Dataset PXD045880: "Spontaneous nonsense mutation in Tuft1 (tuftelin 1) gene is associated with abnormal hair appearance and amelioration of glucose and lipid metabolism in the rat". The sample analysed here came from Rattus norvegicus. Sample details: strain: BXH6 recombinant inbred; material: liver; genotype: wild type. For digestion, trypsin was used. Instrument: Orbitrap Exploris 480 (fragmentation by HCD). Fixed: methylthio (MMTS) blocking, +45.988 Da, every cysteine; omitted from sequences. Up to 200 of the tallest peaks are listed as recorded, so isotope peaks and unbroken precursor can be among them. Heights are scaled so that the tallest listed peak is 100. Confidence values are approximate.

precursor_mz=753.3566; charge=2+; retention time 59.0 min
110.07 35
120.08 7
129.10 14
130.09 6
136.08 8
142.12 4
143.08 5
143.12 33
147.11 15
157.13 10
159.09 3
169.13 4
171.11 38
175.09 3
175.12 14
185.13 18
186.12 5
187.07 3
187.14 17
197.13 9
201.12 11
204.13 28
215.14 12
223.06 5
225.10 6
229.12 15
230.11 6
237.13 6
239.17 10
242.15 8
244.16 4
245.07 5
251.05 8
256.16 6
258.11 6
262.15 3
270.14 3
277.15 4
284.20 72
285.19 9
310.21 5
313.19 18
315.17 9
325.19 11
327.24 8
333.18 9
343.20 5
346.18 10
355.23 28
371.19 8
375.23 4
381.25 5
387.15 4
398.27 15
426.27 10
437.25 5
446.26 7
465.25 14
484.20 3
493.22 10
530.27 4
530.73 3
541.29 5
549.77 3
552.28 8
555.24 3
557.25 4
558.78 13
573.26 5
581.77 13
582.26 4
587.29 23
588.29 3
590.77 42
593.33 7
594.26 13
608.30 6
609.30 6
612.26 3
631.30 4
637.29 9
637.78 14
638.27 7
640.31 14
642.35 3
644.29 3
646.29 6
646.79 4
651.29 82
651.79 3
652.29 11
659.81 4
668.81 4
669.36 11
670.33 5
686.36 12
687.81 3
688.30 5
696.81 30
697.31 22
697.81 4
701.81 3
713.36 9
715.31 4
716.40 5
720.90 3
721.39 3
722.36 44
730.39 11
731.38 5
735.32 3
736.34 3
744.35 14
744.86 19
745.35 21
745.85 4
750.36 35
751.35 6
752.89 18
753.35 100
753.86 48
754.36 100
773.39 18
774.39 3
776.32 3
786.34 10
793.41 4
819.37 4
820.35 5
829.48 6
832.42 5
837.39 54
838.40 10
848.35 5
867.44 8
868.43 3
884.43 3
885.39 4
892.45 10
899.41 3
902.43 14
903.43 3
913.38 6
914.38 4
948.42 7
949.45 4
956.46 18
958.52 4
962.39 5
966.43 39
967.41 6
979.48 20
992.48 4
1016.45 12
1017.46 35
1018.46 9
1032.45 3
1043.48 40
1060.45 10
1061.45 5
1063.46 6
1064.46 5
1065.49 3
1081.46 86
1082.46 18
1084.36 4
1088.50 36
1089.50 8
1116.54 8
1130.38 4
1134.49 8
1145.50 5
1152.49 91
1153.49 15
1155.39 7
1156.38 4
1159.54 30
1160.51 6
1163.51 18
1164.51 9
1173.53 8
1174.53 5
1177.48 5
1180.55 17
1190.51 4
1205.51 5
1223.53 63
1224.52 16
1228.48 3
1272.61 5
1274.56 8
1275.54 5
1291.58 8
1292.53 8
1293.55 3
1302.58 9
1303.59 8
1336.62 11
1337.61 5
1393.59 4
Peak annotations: H immonium = 110.07, F immonium = 120.08, y1-H2O = 129.10, y1-NH3 = 130.09, y1 = 147.11, y2-H2O = 186.12, a2 = 187.14, b2-H2O = 197.13, y2 = 204.13, b2 = 215.14, y3-H2O = 315.17, b3-H2O = 325.19, y3 = 333.18, b3 = 343.20, y4 = 446.26, b8(2+) = 530.73, y9-H2O(2+) = 573.26, y9(2+) = 582.26, y5 = 593.33, y10-H2O(2+) = 637.29, y10-NH3(2+) = 637.78, y10(2+) = 646.29, y10(2+) M+1 = 646.79, y11-H2O(2+) = 687.81, y11-NH3(2+) = 688.30, y11(2+) = 696.81, y11(2+) M+1 = 697.31, y11(2+) M+2 = 697.81, y6-NH3 = 713.36, y6 = 730.39, p-H2O(2+) = 744.35, p-H2O(2+) M+1 = 744.86, p-H2O(2+) M+2 = 745.35, b6 = 776.32, y7 = 867.44, a7 = 885.39, b7 = 913.38, b7 M+1 = 914.38, y8 = 1016.45, a8 = 1032.45, b8 = 1060.45, b8 M+1 = 1061.45, y9-H2O = 1145.50, y9 = 1163.51, y9 M+1 = 1164.51, b9 = 1173.53, b9 M+1 = 1174.53, y10-NH3 = 1274.56, y10 = 1291.58, b10 = 1302.58, b10 M+1 = 1303.59
Rank 1: ITQFCHHFLEGK (99%)
Monoisotopic mass: 1504.6955 Da
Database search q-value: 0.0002
From protein: Protein disulfide-isomerase (P4hb, P04785)
Protein positions: 341-352
Species: Rattus norvegicus
Measured neutral mass: 1504.699 Da
Order not shown by the fragments: none